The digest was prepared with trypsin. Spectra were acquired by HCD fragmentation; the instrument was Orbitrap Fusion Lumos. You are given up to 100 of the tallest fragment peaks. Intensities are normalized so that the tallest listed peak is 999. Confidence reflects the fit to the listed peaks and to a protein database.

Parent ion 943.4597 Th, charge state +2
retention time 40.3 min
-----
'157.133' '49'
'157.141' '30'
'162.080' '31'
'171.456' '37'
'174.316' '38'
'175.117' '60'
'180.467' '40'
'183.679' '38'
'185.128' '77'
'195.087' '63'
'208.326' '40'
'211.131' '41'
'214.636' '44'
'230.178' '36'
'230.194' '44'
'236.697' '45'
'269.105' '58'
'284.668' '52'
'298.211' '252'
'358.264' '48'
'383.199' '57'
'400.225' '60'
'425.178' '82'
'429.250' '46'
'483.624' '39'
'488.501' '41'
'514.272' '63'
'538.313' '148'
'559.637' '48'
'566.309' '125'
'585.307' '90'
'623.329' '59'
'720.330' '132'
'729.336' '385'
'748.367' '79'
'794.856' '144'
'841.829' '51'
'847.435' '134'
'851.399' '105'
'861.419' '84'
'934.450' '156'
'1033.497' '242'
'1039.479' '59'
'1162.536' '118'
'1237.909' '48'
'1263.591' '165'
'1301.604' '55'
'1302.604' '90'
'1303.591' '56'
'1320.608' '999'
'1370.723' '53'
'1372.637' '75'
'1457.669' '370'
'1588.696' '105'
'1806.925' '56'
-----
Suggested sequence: ALLMHGTEGEVYANPQR
How sure: 99%
Mods: none; Error: -5.5 ppm; Explained intensity: 83%; Bond coverage: 13 of 16; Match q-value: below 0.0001; Order taken from the database: A1-L2, G9-E10, P15-Q16
Annotation:
y12	1320.608
y13++	729.336
y13	1457.669
b3	298.211
y9	1033.497
y11	1263.591
prec-H2O++	934.450
a5	538.313
y14++	794.856
y7	847.435
y13-H2O++	720.330
b5	566.309
y10	1162.536
y15++	851.399
y14	1588.696
y12-H2O	1302.604
y5	585.307
internal HGTE	425.178
y6	748.367
b2	185.128
b13	1372.637
internal HG	195.087
y4	514.272
y1	175.117
y3	400.225
b6	623.329
b10	1039.479
internal MH	269.105
y3-NH3	383.199
y12-NH3	1303.591
b12	1301.604
a2	157.133
b4	429.250